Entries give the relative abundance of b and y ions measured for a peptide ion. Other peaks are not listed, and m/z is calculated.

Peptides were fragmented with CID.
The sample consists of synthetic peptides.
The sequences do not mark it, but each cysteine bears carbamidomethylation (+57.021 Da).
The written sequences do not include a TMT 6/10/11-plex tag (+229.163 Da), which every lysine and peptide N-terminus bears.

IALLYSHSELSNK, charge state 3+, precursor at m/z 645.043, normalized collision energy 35
'289.1790','1' = y3(2+)
'343.2543','5' = b1
'345.7210','2' = y4(2+)
'376.2757','58' = y1
'414.2914','8' = b2
'453.7583','2' = y6(2+)
'490.3187','36' = y2
'514.3105','32' = b7(2+)
'522.2878','15' = y7(2+)
'527.3754','20' = b3
'557.8265','41' = b8(2+)
'565.8038','7' = y8(2+)
'577.3507','88' = y3
'622.3478','100' = b9(2+)
'640.4595','5' = b4
'647.3354','1' = y9(2+)
'678.8899','63' = b10(2+)
'690.4348','51' = y4
'703.8775','1' = y10(2+)
'722.4059','19' = b11(2+)
'760.4196','2' = y11(2+)
'779.4274','12' = b12(2+)
'795.9381','5' = y12(2+)
'803.5228','25' = b5
'819.4774','36' = y5
'890.5549','48' = b6
'906.5094','53' = y6
'1027.6138','2' = b7
'1043.5682','2' = y7
'1114.6458','3' = b8
'1130.6003','4' = y8

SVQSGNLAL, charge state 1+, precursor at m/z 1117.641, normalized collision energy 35
'317.2022','1' = b1
'416.2707','7' = b2
'544.3292','18' = b3
'631.3613','10' = b4
'688.3827','8' = b5
'702.3781','1' = y7
'801.4465','2' = y8
'802.4257','59' = b6
'915.5097','88' = b7
'986.5468','100' = b8

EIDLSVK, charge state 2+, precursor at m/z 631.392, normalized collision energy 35
'359.2128','25' = b1
'376.2757','25' = y1
'472.2969','11' = b2
'475.3441','13' = y2
'562.3762','21' = y3
'587.3238','100' = b3
'675.4603','78' = y4
'700.4079','14' = b4
'787.4399','12' = b5
'790.4872','21' = y5
'886.5083','8' = b6
'903.5712','21' = y6

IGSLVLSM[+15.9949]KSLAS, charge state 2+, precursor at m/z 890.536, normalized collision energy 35
'487.3078','9' = b3
'600.3918','18' = b4
'699.4603','27' = b5
'702.4385','9' = b9(2+)
'745.9545','27' = b10(2+)
'802.4965','55' = b11(2+)
'812.5443','27' = b6
'838.0151','100' = b12(2+)
'881.4964','9' = y6
'968.5284','9' = y7
'1081.6124','18' = y8
'1437.8185','9' = y12

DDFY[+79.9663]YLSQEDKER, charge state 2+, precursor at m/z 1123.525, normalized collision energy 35
'345.1971','16' = b1
'460.2241','39' = b2
'517.2774','1' = y6(2+)
'560.7935','2' = y7(2+)
'607.2925','10' = b3
'617.3354','1' = y8(2+)
'661.4194','100' = y3
'698.8671','3' = y9(2+)
'776.4464','24' = y4
'820.3820','2' = y10(2+)
'850.3221','14' = b4
'893.9161','13' = y11(2+)
'905.4890','16' = y5
'951.4296','72' = y12(2+)
'971.9474','2' = b11(2+)
'1013.3855','21' = b5
'1033.5476','19' = y6
'1036.4688','21' = b12(2+)
'1126.4696','2' = b6
'1213.5016','2' = b7
'1233.6637','11' = y8
'1341.5602','3' = b8
'1396.7269','11' = y9
'1470.6028','16' = b9
'1585.6298','51' = b10
'1639.7566','4' = y10
'1786.8251','17' = y11
'1901.8521','10' = y12

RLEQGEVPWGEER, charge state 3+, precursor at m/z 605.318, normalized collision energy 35
'175.1190','3' = y1
'304.1616','35' = y2
'314.7026','12' = b3(2+)
'378.7319','5' = b4(2+)
'386.2713','2' = b1
'387.1825','26' = y6(2+)
'407.2426','7' = b5(2+)
'433.2041','2' = y3
'436.7167','2' = y7(2+)
'471.7639','85' = b6(2+)
'490.2256','18' = y4
'499.3554','2' = b2
'521.2982','58' = b7(2+)
'569.8245','13' = b8(2+)
'593.7780','4' = y10(2+)
'628.3979','2' = b3
'662.8642','8' = b9(2+)
'676.3049','15' = y5
'691.3749','12' = b10(2+)
'756.4565','100' = b4
'773.3577','64' = y6
'813.4780','1' = b5
'820.4175','36' = b12(2+)
'872.4261','11' = y7
'942.5206','13' = b6
'1001.4687','1' = y8
'1041.5890','22' = b7
'1058.4901','3' = y9
'1186.5487','2' = y10

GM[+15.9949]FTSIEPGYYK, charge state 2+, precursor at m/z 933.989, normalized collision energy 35
'287.1917','1' = b1
'376.2757','11' = y1
'434.2271','2' = b2
'539.3391','12' = y2
'581.2955','2' = b3
'643.8452','2' = y9(2+)
'682.3431','6' = b4
'702.4024','4' = y3
'759.4238','4' = y4
'769.3752','7' = b5
'790.8970','5' = y11(2+)
'856.4766','100' = y5
'882.4592','11' = b6
'985.5192','22' = y6
'1011.5018','49' = b7
'1098.6033','7' = y7
'1165.5760','2' = b9
'1185.6353','12' = y8
'1286.6830','7' = y9
'1328.6394','5' = b10
'1433.7513','6' = y10
'1491.7028','5' = b11

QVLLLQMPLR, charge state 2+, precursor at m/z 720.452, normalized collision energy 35
'358.2288','71' = b1
'385.2558','14' = y3
'457.2972','59' = b2
'492.3072','1' = y8(2+)
'516.2963','20' = y4
'570.3813','69' = b3
'644.3549','30' = y5
'683.4653','74' = b4
'757.4389','56' = y6
'796.5494','45' = b5
'870.5229','61' = y7
'924.6080','69' = b6
'983.6071','100' = y8
'1055.6484','46' = b7
'1082.6754','88' = y9
'1152.7012','1' = b8
'1265.7853','12' = b9

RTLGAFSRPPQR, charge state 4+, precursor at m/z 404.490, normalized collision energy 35
'175.1190','14' = y1
'193.6393','6' = b1(2+)
'200.6188','4' = y3(2+)
'244.1631','5' = b2(2+)
'247.4769','2' = y6(3+)
'249.1452','15' = y4(2+)
'296.4997','3' = y7(3+)
'300.7052','1' = b3(2+)
'303.1775','2' = y2
'327.1957','3' = y5(2+)
'329.2159','4' = b4(2+)
'364.7345','18' = b5(2+)
'370.7117','14' = y6(2+)
'373.5592','100' = b8(3+)
'376.8806','4' = y10(3+)
'386.2713','13' = b1
'410.5632','1' = y11(3+)
'438.2687','27' = b6(2+)
'444.2459','42' = y7(2+)
'479.7645','16' = y8(2+)
'481.7847','76' = b7(2+)
'487.3190','37' = b2
'497.2831','53' = y4
'508.2752','32' = y9(2+)
'559.8352','6' = b8(2+)
'564.8173','14' = y10(2+)
'615.3411','6' = y11(2+)
'728.4617','1' = b5

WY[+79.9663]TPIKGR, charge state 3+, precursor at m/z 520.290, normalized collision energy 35
'175.1190','8' = y1
'232.1404','13' = y2
'295.2028','47' = y3(2+)
'351.7448','5' = y4(2+)
'400.2712','38' = y5(2+)
'416.2495','8' = b1
'450.7950','4' = y6(2+)
'572.3099','25' = y7(2+)
'589.3983','5' = y3
'659.2792','8' = b2
'664.3644','85' = b6(2+)
'692.8752','54' = b7(2+)
'702.4824','100' = y4
'760.3268','24' = b3
'799.5352','4' = y5
'857.3796','1' = b4
'900.5828','1' = y6
'970.4637','20' = b5

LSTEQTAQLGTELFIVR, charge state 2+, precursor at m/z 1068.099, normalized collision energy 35
'343.2543','23' = b1
'387.2714','5' = y3
'430.2863','26' = b2
'524.3135','1' = y9(2+)
'531.3340','19' = b3
'534.3398','14' = y4
'588.3428','4' = y10(2+)
'647.4239','57' = y5
'660.3766','75' = b4
'674.3852','2' = y12(2+)
'776.4665','14' = y6
'788.4351','49' = b5
'802.9358','1' = y14(2+)
'853.4596','3' = y15(2+)
'877.5142','19' = y7
'889.4828','50' = b6
'896.9756','26' = y16(2+)
'934.5356','100' = y8
'960.5200','53' = b7
'1047.6198','75' = y9
'1088.5785','75' = b8
'1175.6783','53' = y10
'1201.6626','65' = b9
'1246.7155','72' = y11
'1258.6841','20' = b10
'1347.7631','72' = y12
'1359.7317','13' = b11
'1475.8217','70' = y13
'1488.7743','35' = b12
'1601.8584','21' = b13
'1604.8643','27' = y14
'1705.9119','32' = y15
'1748.9268','20' = b14
'1792.9440','81' = y16
'1862.0109','14' = b15
'1961.0792','20' = b16